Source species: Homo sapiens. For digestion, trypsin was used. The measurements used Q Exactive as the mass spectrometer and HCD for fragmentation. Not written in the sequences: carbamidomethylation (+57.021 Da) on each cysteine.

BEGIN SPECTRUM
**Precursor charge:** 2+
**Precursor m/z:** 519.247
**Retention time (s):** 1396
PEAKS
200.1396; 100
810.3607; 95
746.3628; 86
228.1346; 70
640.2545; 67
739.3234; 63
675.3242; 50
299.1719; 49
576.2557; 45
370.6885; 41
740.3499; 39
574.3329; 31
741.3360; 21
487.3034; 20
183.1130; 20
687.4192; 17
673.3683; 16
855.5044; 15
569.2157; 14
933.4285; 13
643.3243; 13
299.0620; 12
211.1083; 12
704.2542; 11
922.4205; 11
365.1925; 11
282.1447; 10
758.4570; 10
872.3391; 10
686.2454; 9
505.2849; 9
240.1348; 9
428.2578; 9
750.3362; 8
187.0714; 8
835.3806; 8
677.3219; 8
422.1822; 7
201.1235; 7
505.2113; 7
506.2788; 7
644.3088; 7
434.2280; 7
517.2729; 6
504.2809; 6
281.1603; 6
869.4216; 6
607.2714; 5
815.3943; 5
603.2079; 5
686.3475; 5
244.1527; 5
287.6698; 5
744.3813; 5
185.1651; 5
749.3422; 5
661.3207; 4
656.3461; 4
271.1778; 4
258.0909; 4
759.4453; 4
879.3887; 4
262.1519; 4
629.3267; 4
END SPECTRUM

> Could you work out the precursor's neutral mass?
By the relation M = (m/z − 1.00728) × 2, M is 1036.479 Da.

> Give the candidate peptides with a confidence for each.
NLAVAM(+15.99)CSR [firm, 99%]

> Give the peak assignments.
262.1519 = y2, 422.1822 = y3, 569.2157 = y4, 640.2545 = y5, 739.3234 = y6, 810.3607 = y7, 228.1346 = b2, 299.1719 = b3, 576.2557 = y5-64, 675.3242 = y6-64, 746.3628 = y7-64, 211.1083 = b2-17, 281.1603 = b3-18, 282.1447 = b3-17, 200.1396 = a2, 271.1778 = a3

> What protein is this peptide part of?
Proteasome assembly chaperone 4 (PSMG4, Q5JS54), residues 49 to 57.